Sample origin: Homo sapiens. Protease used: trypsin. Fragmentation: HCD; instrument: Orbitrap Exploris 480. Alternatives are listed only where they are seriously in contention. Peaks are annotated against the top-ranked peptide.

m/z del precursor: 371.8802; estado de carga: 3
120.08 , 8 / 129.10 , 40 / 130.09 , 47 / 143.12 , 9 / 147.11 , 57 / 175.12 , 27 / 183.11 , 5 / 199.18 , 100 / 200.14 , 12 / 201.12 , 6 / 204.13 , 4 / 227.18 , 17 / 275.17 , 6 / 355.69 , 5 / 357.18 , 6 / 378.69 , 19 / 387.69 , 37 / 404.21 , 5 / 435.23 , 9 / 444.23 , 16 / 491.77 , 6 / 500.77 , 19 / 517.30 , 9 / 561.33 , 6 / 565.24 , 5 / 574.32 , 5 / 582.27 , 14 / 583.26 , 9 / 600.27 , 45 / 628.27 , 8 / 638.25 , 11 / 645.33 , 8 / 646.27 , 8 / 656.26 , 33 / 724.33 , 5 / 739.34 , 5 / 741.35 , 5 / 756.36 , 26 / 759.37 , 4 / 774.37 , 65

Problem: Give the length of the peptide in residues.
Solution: A total of 10 residues.

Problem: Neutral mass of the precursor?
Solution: Mass (neutral) 1112.619 Da, computed as (m/z − 1.00728) × 3.

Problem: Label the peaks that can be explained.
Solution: 175.12 = y1 +R | 645.33 = y6 | 774.37 = y7 +E | 387.69 = y7++ | 444.23 = y8++ +I | 500.77 = y9++ +L | 227.18 = b2 +IL | 357.18 = y3-H2O | 756.36 = y7-H2O | 378.69 = y7-H2O++ | 435.23 = y8-H2O++ | 491.77 = y9-H2O++ | 199.18 = a2

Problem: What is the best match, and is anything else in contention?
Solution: ILIENGVAER - 95%

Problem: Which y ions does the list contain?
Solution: y1, y6, y7, y8 and y9.

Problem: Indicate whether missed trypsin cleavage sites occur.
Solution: No missed cleavages.

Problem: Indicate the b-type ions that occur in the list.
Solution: b2.